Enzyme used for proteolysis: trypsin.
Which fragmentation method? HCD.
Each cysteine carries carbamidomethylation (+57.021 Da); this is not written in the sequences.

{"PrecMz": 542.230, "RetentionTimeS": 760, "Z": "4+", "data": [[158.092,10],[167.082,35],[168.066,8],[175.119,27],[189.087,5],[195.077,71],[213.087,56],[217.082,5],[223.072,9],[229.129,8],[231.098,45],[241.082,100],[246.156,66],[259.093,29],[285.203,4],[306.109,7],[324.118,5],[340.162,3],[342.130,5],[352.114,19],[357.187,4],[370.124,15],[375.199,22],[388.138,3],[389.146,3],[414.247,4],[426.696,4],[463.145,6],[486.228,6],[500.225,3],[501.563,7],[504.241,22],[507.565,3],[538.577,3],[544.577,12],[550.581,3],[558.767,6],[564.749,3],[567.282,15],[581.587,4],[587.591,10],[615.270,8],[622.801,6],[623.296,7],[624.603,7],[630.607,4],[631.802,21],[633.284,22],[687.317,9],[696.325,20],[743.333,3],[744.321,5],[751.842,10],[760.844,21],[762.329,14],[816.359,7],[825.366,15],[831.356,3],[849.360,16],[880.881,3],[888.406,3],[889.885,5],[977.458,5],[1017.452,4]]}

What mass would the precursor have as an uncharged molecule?
The neutral mass is 2164.891 Da, from (m/z − 1.00728) × 4.

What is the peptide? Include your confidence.
EEEEEEEERKSEEEEAR (99%)

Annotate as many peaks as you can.
158.092: y1-17, 175.119: y1, 189.087: int(SE-28), 217.082: int(SE), 229.129: y2-17, 231.098: a2, 241.082: b2-18, 246.156: y2, 259.093: b2, 285.203: int(RK), 357.187: y3-18, 370.124: b3-18, 375.199: y3, 388.138: b3, 414.247: int(ERK), 486.228: y4-18, 504.241: y4, 507.565: y12(3+), 550.581: y13(3+), 558.767: y9-17(2+), 567.282: y9(2+), 615.270: y5-18, 622.801: y10-18(2+), 631.802: y10(2+), 633.284: y5, 687.317: y11-18(2+), 696.325: y11(2+), 744.321: y6-18, 751.842: y12-18(2+), 760.844: y12(2+), 762.329: y6, 816.359: y13-18(2+), 825.366: y13(2+), 831.356: y7-18, 849.360: y7, 880.881: y14-18(2+), 889.885: y14(2+), 977.458: y8

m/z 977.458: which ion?
The ion y8 gives the peak at m/z 977.458; it corresponds to the last 8 residues (KSEEEEAR), charge 1+.

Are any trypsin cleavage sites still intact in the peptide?
Number missed: 2, directly after R9 and K10.

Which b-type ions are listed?
b2 and b3.